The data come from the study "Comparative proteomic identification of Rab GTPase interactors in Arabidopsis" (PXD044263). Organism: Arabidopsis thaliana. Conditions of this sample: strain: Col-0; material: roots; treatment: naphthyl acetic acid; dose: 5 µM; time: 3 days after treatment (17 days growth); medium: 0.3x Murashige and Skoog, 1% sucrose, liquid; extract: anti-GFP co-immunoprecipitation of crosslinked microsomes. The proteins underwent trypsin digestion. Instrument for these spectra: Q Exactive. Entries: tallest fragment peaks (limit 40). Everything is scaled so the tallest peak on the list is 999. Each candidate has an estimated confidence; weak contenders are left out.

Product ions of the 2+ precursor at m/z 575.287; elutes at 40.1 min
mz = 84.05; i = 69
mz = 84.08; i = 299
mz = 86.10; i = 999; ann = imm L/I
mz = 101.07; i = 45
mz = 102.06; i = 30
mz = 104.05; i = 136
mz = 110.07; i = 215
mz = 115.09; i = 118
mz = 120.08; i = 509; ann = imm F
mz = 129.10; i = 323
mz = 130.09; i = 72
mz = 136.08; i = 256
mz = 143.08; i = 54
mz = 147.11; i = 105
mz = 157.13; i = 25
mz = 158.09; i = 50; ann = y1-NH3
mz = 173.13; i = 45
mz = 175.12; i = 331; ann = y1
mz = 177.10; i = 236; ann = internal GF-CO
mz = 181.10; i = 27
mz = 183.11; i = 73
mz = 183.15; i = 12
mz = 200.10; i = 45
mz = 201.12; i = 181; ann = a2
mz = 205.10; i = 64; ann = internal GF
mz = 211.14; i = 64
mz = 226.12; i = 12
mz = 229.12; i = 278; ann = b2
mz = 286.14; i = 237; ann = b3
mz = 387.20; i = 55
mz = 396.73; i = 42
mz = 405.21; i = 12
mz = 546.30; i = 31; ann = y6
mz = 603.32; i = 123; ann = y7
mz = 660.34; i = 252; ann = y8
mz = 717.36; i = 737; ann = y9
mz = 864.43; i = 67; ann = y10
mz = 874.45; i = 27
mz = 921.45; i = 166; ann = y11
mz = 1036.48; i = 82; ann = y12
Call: LDGFGGGGGASVR
Match confidence: almost certain, 99%
Calculated monoisotopic mass: 1148.5574 Da | Share of listed intensity explained: 67% | Backbone bonds with an ion: 8 of 12 | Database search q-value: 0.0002 | Precursor neutral mass: 1148.559 Da | Order not fixed by the main ion series: G8-V12